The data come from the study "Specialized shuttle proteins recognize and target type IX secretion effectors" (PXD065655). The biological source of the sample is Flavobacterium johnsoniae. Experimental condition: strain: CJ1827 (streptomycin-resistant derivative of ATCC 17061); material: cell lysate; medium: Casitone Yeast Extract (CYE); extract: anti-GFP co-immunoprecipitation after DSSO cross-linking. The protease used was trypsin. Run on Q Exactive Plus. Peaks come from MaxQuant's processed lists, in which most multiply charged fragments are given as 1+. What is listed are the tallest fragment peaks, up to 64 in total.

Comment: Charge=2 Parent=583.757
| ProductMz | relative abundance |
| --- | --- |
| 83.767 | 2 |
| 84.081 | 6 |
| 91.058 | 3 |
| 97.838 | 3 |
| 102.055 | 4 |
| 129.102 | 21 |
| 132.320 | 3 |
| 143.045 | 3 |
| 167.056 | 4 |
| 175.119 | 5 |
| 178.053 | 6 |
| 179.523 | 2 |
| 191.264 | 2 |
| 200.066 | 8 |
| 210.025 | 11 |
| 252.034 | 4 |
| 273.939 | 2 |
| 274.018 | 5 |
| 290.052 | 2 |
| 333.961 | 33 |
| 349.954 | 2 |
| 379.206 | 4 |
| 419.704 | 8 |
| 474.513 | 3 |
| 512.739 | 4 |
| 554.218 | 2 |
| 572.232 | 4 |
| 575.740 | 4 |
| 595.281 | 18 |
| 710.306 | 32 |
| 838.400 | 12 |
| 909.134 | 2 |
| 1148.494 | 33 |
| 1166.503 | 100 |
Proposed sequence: [Formyl]-NGEKDSEFGR (fairly confident, 90%)
Formula: C47H71N15O20 | Calculated mass: 1165.5000 Da | Bond coverage: 7 of 9 | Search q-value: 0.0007 | From protein: Polysaccharide export protein (Fjoh_0353, A5FN31) | Location: 104-113 | Protein's organism: Flavobacterium johnsoniae | Order not fixed by the main ion series: S6-E7, F8-G9
Fragment annotation:
mz,ion
84.081,immonium K-NH3
102.055,immonium E
143.045,b1+
175.119,y1+
200.066,b2+
379.206,y3+
419.704,y7++
512.739,y9++
554.218,b5-H2O+
572.232,b5+
595.281,y5+
710.306,y6+
838.400,y7+
1166.503,prec+